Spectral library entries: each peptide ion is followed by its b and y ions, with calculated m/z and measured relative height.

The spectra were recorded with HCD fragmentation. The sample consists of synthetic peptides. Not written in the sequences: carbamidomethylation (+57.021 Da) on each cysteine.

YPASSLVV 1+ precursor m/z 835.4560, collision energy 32
[217.155:14] = y2 / [261.123:100] = b2 / [332.160:76] = b3 / [419.193:56] = b4 /
[506.225:48] = b5 / [619.309:78] = b6 / [672.393:21] = y7 / [718.377:40] = b7

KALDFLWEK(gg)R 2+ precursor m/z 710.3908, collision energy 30
[175.119:22] = y1 / [200.139:17] = b2 / [313.223:22] = b3 / [417.257:38] = y2 /
[428.250:41] = b4 / [546.299:33] = y3 / [575.319:18] = b5 / [610.825:4] = y8^2 /
[646.343:4] = y9^2 / [688.403:22] = b6 / [732.379:100] = y4 / [845.463:65] = y5 /
[874.482:7] = b7 / [992.531:96] = y6 / [1003.525:11] = b8 / [1107.558:83] = y7 /
[1220.642:76] = y8 / [1245.663:4] = b9 / [1291.679:68] = y9

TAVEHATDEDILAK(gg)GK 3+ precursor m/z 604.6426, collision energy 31
[147.113:18] = y1 / [173.092:23] = b2 / [204.134:20] = y2 / [315.700:6] = y5^2 /
[401.203:4] = b4 / [446.272:43] = y3 / [517.309:100] = y4 / [535.225:26] = b10^2 /
[538.262:9] = b5 / [591.767:4] = b11^2 / [609.299:9] = b6 / [630.393:98] = y5 /
[710.347:7] = b7 / [743.477:9] = y6 / [770.884:5] = y13^2 / [820.418:20] = y14^2 /
[825.374:16] = b8 / [855.936:5] = y15^2 / [954.416:6] = b9 / [1069.443:93] = b10 /
[1182.527:32] = b11

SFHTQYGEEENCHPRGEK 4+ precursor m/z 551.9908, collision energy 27
[147.113:12] = y1 / [235.108:2] = b2 / [293.669:3] = y5^2 / [295.145:4] = y7^3 /
[301.140:5] = b5^2 / [333.159:2] = y8^3 / [372.167:6] = b3 / [376.173:3] = y9^3 /
[382.672:6] = b6^2 / [411.182:5] = b7^2 / [442.214:7] = y7^2 / [462.202:4] = y11^3 /
[473.214:6] = b4 / [475.704:6] = b8^2 / [481.209:12] = y12^3 / [499.235:23] = y8^2 /
[535.563:7] = y13^3 / [563.757:27] = y9^2 / [586.331:21] = y5 / [601.273:34] = b5 /
[628.278:79] = y10^2 / [657.619:10] = y16^3 / [692.799:61] = y11^2 / [706.641:5] = y17^3 /
[721.310:100] = y12^2 / [723.390:4] = y6 / [764.336:12] = b6 / [802.842:21] = y13^2 /
[821.358:12] = b7 / [950.400:6] = b8